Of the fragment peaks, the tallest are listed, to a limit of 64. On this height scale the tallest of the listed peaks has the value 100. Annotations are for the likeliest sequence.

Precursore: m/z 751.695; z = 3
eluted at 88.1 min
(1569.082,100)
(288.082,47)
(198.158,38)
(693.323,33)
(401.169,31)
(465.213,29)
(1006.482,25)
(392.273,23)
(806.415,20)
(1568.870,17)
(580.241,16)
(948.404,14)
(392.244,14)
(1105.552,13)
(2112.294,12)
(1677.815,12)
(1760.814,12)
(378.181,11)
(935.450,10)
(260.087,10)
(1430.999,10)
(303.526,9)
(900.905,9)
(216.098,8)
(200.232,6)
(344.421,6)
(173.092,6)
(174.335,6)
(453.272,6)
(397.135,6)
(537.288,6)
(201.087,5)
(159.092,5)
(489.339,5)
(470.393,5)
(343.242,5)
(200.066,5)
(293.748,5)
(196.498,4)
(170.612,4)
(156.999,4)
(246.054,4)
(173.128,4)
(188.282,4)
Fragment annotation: 378.181 y3, 465.213 y4, 580.241 y5, 693.323 y6, 806.415 y7, 935.450 y8, 1006.482 y9, 1105.552 y10, 288.082 b2, 401.169 b3, 948.404 b8, 260.087 a2, 173.092 int(AE-CO), 201.087 int(AE), 216.098 int(NT)
Leading candidate: [+57.0215]-DDLFNTNASIVAELIDSC[+57.0215]AK
Match probability: 75%
Alternatives: none of these [25%]

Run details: Sample from Schistosoma mansoni. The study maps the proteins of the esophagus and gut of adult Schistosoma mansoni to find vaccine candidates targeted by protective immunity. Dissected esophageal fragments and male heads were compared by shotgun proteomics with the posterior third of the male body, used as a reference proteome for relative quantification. Sample conditions: material: esophageal fragment; time: adult, 45 days after mouse infection. The proteins had been digested by trypsin.